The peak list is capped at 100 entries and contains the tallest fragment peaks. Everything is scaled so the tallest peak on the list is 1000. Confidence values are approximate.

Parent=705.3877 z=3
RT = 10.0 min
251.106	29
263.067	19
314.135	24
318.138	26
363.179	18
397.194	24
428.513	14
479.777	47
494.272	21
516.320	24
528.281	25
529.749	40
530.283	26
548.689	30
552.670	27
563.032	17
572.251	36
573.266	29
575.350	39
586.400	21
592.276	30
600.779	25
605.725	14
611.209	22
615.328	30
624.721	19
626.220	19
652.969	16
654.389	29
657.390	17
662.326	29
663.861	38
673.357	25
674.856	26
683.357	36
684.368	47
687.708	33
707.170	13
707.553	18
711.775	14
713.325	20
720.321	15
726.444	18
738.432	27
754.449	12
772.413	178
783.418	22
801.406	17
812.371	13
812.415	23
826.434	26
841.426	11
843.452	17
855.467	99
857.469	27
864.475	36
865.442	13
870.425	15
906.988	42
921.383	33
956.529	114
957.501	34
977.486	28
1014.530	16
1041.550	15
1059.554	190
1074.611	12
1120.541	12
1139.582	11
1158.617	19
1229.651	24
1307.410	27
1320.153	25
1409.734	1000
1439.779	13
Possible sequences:
1) STIKPSTGIAVGFNSGHIVTK (90%)
Precursor mass error: -5.6 ppm
Backbone bonds with an ion: 7 of 20
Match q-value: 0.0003
Species: Plasmodium berghei
Precursor neutral mass: 2113.141 Da
Residues whose order the peaks leave open: S1-I3, K4-G8, G12-F13, N14-S15, G16-K21
What each peak is: 1059.55 (y10), 772.41 (b8), 956.53 (b10), 855.47 (y8), 906.99 (y18++), 615.33 (y12++), 654.39 (y6), 530.28 (y10++), 1229.65 (y12), 1158.62 (y11), 1041.55 (y10-H2O)

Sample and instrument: Proteins were subjected to digestion with trypsin.